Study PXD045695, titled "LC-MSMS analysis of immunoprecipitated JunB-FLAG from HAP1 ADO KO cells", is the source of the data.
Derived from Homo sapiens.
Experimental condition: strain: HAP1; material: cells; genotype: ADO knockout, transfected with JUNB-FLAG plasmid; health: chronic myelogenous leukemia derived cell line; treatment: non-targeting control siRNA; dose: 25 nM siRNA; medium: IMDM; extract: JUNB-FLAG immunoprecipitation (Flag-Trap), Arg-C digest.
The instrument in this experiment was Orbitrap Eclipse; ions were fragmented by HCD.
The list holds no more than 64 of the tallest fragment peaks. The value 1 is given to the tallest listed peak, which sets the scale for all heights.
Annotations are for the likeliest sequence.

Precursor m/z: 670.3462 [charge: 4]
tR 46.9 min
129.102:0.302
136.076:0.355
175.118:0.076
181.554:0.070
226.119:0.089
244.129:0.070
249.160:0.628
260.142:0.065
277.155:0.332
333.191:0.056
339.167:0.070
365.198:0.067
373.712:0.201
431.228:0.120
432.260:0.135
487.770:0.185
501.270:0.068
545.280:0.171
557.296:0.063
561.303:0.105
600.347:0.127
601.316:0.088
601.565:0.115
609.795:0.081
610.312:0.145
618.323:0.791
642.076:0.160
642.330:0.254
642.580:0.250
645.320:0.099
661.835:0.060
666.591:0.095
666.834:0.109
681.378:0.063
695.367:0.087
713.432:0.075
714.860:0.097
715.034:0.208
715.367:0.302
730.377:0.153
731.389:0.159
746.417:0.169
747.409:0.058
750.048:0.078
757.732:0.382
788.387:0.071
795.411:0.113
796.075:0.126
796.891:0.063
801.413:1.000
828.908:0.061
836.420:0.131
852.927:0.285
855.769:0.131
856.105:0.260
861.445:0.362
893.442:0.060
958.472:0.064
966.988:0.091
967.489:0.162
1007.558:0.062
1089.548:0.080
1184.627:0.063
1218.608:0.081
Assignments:
175.118 → y1 +R
333.191 → y3 +SA
432.260 → y4 +V
561.303 → y5 +E
618.323 → y6 +G
746.417 → y7 +K
373.712 → y7++
861.445 → y8 +D
431.228 → y8++
487.770 → y9++ +I
1089.548 → y10 +D
545.280 → y10++
1218.608 → y11 +E
609.795 → y11++
645.320 → y12++ +A
730.377 → y14++ +GL
836.420 → y16++ +PD
958.472 → y18++ +PF
715.034 → y20+++ +AR
757.732 → y21+++ +K
801.413 → y22+++ +M
855.769 → y23+++ +Y
642.076 → y23++++
277.155 → b2 +LY
1007.558 → b8
610.312 → b10++ +PD
695.367 → b12++ +GL
795.411 → b14++ +AE
852.927 → b15++ +D
966.988 → b17++ +ID
365.198 → y7-NH3++
601.316 → b10-H2O++
249.160 → a2
244.129 → internal DK
260.142 → internal MK
136.076 → immonium Y
642.330 → y23++++ isotope
642.580 → y23++++ 2nd isotope
715.367 → y20+++ isotope
856.105 → y23+++ isotope
967.489 → b17++ isotope
Peptide call: LYMKARPFPDGLAEDIDKGEVSAR
Confidence: very strong, 99%
Molecular formula: C118H188N32O37S
Theoretical neutral mass: 2677.3534 Da
Intensity explained: 80%
Species: Homo sapiens
Stretches of unproven order: A5-R6, P7-F8, P9-D10, G11-L12, S22-A23